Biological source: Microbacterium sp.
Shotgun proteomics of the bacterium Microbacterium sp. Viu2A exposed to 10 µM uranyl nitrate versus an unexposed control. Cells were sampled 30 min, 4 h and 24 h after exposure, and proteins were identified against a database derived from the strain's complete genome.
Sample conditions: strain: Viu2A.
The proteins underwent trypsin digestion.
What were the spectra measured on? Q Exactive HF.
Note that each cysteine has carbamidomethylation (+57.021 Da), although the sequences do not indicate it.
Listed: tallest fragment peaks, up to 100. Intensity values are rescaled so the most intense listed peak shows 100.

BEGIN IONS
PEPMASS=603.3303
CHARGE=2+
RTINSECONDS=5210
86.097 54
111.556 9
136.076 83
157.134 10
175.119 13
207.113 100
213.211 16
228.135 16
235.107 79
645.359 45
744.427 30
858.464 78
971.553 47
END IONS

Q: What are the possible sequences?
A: AYLNVDEIIR
Confidence: 99%

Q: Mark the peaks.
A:
207.113  a2
136.076  Imm-Y
235.107  b2
858.464  y7
86.097  Imm-L/I
971.553  y8
645.359  y5
744.427  y6
228.135  int LN
175.119  y1

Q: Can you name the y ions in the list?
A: y1, y5, y6, y7 and y8.

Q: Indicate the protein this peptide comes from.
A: Pyruvate carboxylase (MLI01_11040, A0A4Y4B617, Microbacterium maritypicum), residues 60 to 69; the same sequence is also encoded elsewhere (other genes: 3).

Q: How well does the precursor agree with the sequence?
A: The calculated m/z comes out at 603.3299, for an error of +0.7 ppm.

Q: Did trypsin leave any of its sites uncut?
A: No.